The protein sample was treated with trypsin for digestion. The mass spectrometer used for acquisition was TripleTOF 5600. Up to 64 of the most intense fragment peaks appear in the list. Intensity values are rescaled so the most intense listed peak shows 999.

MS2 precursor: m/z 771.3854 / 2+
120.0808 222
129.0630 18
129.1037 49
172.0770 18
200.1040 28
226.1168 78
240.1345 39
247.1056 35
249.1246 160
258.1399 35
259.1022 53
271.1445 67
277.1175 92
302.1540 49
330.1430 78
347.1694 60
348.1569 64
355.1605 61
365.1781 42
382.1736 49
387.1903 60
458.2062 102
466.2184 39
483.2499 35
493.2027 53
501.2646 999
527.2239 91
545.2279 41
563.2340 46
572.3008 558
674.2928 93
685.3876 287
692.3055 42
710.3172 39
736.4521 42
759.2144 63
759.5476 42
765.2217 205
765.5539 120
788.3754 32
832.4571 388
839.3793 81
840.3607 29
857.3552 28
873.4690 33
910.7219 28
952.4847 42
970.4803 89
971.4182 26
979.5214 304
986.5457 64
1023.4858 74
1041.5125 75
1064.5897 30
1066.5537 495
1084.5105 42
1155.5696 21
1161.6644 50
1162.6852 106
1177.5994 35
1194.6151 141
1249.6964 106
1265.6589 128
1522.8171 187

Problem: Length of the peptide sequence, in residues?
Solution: Its length is 13 residues.

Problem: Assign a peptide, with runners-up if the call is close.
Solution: EFAQSFFLAPQEK, 0.99

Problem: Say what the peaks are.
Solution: 120.0808 is Imm-F; 129.1037 is y1-H2O+; 200.1040 is int AQ; 226.1168 is int PQ; 249.1246 is a2+; 258.1399 is y2-H2O+; 277.1175 is b2+; 330.1430 is b3-H2O+; 347.1694 is int FAQ; 348.1569 is b3+; 355.1605 is int PQE; 382.1736 is int SFF; 387.1903 is y3-NH3+; 458.2062 is b4-H2O+; 483.2499 is y4-H2O+; 501.2646 is y4+; 545.2279 is b5-H2O+; 572.3008 is y5+; 685.3876 is y6+; 692.3055 is b6-H2O+; 710.3172 is b6+; 832.4571 is y7+; 839.3793 is b7-H2O+; 840.3607 is b7-NH3+; 970.4803 is b8+; 979.5214 is y8+; 1023.4858 is b9-H2O+; 1041.5125 is b9+; 1066.5537 is y9+; 1177.5994 is y10-NH3+; 1194.6151 is y10+; 1265.6589 is y11+

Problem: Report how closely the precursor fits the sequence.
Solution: m/z (calc) = 771.3854; error = 0.0 ppm.

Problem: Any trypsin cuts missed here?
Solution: No missed sites.

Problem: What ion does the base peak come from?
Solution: At m/z 501.2646: y4+, corresponding to the last 4 residues (PQEK), charge 1+.

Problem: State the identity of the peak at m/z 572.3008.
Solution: m/z 572.3008 is identified as y5+, representing the last 5 residues (APQEK), charge 1+.